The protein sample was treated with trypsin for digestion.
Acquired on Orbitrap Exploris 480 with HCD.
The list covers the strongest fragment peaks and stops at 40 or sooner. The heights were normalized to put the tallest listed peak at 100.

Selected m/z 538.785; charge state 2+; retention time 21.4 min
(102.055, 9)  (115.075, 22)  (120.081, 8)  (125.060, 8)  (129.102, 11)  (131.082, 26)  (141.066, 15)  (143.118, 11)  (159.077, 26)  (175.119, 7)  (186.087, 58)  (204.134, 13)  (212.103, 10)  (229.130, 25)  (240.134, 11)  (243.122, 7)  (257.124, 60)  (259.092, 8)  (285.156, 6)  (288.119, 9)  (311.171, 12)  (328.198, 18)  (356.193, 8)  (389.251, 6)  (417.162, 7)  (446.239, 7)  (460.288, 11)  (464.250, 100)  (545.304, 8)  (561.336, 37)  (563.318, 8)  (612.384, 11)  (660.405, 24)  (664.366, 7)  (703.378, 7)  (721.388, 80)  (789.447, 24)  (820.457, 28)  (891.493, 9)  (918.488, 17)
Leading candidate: SAEEVTAITR
Estimated confidence: 0.95
Other contenders: SAEEVTALTR, 0.05
Mass alone cannot separate the I and L versions.
Modifications: none; Theoretical neutral mass: 1075.5510 Da; Matched intensity: 28%; Bond coverage: 7 of 9; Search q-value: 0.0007; Residues whose order the peaks leave open: S1-A2, I8-T9
Peak identities, taking the likeliest candidate: [(102.06, "imm(E)"), (131.08, "a2"), (141.07, "b2-H2O"), (159.08, "b2"), (175.12, "y1"), (288.12, "b3"), (389.25, "y3"), (417.16, "b4"), (460.29, "y4"), (561.34, "y5"), (660.41, "y6"), (789.45, "y7"), (918.49, "y8")]